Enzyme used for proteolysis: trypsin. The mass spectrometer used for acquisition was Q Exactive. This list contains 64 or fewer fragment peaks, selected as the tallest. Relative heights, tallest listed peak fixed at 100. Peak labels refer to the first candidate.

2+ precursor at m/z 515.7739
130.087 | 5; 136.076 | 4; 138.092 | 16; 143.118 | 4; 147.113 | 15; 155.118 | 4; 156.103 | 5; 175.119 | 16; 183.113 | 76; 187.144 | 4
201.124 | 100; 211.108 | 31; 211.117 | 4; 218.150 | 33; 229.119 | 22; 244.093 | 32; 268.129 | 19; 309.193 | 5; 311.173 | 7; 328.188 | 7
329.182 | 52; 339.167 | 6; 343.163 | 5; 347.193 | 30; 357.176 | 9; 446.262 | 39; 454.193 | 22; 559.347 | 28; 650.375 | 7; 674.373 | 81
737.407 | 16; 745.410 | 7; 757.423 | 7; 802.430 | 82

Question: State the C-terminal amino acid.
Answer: It is lysine (K).

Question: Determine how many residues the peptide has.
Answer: The peptide has 10 residues.

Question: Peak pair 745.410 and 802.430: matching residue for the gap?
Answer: The match is glycine (G): gap 57.020, residue mass 57.021.

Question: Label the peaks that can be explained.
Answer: y1-NH3 (130.087); y1 (147.113); a2 (201.124); b2-H2O (211.108); y2 (218.150); b2 (229.119); internal GAD (244.093); b3-H2O (268.129); internal DLV (328.188); y3-H2O (329.182); b4-H2O (339.167); internal VGAD (343.163); y3 (347.193); b4 (357.176); y4 (446.262); b5-H2O (454.193); y5 (559.347); y6 (674.373); y7 (745.410); y8 (802.430)

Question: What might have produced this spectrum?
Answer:
1. EVGADLVEAK (0.99)

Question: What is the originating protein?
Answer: AMP deaminase 1 (Ampd1, Q3V1D3), residues 407 to 416.